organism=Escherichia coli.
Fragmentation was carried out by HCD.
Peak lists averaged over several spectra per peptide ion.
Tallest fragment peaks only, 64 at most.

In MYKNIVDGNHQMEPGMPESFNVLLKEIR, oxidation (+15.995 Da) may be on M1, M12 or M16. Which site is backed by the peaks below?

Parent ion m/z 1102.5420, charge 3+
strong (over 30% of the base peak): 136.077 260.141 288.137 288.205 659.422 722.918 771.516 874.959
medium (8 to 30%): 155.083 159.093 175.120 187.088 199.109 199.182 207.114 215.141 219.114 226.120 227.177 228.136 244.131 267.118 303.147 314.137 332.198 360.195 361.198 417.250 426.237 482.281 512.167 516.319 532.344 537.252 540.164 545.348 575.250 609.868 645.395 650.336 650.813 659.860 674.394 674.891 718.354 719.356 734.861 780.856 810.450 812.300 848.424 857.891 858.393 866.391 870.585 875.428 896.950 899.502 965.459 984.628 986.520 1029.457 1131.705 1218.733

The fragment evidence, b13++ at 780.856 and b15++ at 857.891, agrees with M16 but not with M12. The ions b5 at 650.336, b11++ at 650.813 and b13++ at 780.856 fit M16 and not M1. Modification site M16, peptide MYKNIVDGNHQMEPGM[+15.9949]PESFNVLLKEIR.

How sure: 90%
Other candidates: MYKNIVDGNHQM[+15.9949]EPGMPESFNVLLKEIR, probability 5%
What each peak is (best match): imm Y = 136.077, y1 = 175.120, a2 = 267.118, y2 = 288.205, int(PES) = 314.137, y3 = 417.250, b4 = 537.252, y4 = 545.348, int(PESFN) = 575.250, y10++ = 609.868, b5 = 650.336, b11++ = 650.813, y11++ = 674.394, y11++ M+1 = 674.891, y12++ = 722.918, y6 = 771.516, b13++ = 780.856, b15++ = 857.891, b15++ M+1 = 858.393, y7 = 870.585, y8 = 984.628, y9 = 1131.705, y10 = 1218.733